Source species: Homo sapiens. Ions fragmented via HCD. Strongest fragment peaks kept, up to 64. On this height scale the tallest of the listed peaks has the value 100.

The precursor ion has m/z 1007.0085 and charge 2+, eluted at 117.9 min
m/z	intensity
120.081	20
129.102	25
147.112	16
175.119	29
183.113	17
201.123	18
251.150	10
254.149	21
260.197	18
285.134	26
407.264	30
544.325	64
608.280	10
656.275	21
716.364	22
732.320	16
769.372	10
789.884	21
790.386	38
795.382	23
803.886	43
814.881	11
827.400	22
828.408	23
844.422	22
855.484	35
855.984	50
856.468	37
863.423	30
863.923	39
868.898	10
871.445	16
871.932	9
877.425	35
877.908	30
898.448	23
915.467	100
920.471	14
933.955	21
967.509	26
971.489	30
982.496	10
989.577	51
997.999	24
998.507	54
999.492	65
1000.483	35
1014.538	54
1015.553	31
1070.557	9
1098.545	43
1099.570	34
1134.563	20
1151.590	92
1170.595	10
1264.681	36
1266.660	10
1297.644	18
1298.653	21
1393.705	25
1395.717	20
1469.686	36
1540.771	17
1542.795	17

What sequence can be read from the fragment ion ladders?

Precursor record: m/z 1007.0085 | charge 2+ | neutral mass 2012.002 Da.

y fragments, read from the C-terminus, starting with one water and one proton (19.018):
y1 147.112: +128.094 = K
y2 260.197: +113.085 = L/I
y3 407.264: +147.067 = F
y4 544.325: +137.061 = H
y6 716.364: +172.039 = a gap, perhaps D + G
y7 844.422: +128.058 = Q
y8 915.467: +71.045 = A
y9 1014.538: +99.071 = V
y10 1151.590: +137.052 = H
y11 1264.681: +113.091 = L/I
y12 1393.705: +129.024 = E
y13 1540.771: +147.066 = F
Gap from the last y ion to MH+: 472.24 = a gap, left open

The b-ion series, read from the N-terminus, with a start of 1.007 (one proton):
b2 201.123: +200.116 = a gap, perhaps L/I + S, or T + V
b ion 999.492: +798.369 = a gap, left open
b ion 1098.545: +99.053 = V
b ion 1297.644: +199.099 = a gap, perhaps A + Q
b ion 1469.686: +172.042 = a gap, perhaps D + G

b 201.123 plus y 1540.771 differs from the neutral mass plus two protons by 272.12 = a gap, left open

Reading, N- to C-terminus: {200.116}{272.12}FELHVAQ{172.042}HFLK (unresolved stretches are given as masses). Each L may be isoleucine.

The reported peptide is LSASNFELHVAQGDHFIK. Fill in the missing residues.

The gap of 200.116 is LS, calculated 200.116.
The gap of 272.12 is ASN, calculated 272.112.
The gap of 172.042 is GD, calculated 172.048.
The whole peptide comes to 2012.012 Da, against 2012.002 measured.

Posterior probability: 0.99
Peak annotations: imm. F 120.081 | y1-H2O 129.102 | y1 147.112 | b2-H2O 183.113 | b2 201.123 | internal LH 251.150 | b3-H2O 254.149 | y2 260.197 | internal HF 285.134 | y3 407.264 | y4 544.325 | y6 716.364 | b7-NH3 732.320 | b15-NH3²⁺ 795.382 | b15²⁺ 803.886 | y7-NH3 827.400 | y7-NH3 13C 828.408 | y7 844.422 | b16-NH3²⁺ 868.898 | y15²⁺ 871.445 | b16²⁺ 877.425 | y8-NH3 898.448 | y8 915.467 | b17²⁺ 933.955 | a9 971.489 | parent-H2O²⁺ 997.999 | parent-NH3²⁺ 998.507 | b9 999.492 | y9 1014.538 | a10 1070.557 | b10 1098.545 | y10-NH3 1134.563 | y10 1151.590 | y11 1264.681 | b12 1297.644 | b12 13C 1298.653 | y12 1393.705 | b14 1469.686 | y13 1540.771